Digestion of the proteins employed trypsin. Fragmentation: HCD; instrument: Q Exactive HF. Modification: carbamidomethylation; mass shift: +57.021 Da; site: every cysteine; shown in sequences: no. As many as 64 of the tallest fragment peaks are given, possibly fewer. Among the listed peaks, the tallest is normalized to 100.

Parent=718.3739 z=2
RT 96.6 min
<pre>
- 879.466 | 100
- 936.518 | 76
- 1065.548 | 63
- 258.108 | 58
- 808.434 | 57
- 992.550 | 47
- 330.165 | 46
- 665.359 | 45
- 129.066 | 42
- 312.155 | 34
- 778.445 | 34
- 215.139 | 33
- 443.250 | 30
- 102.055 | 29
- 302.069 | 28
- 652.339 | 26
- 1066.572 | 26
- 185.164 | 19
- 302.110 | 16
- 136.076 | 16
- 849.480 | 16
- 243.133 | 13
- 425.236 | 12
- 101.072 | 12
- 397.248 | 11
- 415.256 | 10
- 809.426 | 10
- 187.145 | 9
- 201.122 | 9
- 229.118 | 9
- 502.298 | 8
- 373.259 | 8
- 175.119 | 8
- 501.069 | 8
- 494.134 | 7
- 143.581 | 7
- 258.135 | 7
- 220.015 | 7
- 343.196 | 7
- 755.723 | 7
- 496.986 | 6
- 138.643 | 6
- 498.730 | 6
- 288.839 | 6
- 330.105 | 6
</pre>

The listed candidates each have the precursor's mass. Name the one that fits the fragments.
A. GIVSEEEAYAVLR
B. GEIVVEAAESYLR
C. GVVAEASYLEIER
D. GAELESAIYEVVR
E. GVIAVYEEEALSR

Choice D, GAELESAIYEVVR. Series b and y, matched ions: 1 for A, 2 for B, 1 for C, 10 for D and 2 for E.

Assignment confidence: very high, 99%
What each peak is:
- y8, 936.518
- y9, 1065.548
- b3, 258.108
- y5, 665.359
- b2, 129.066
- y6, 778.445
- imm(E), 102.055
- imm(Y), 136.076
- y7, 849.480
- a2, 101.072
- y4, 502.298
- y3, 373.259
- y1, 175.119
Further peaks fit a co-eluting peptide: LDTLIAGVYNLSR, 2+, precursor 717.90. Ions: b2 229.118, b3 330.165, b4 443.250, y5 652.339, y7 808.434, y8 879.466, y9 992.550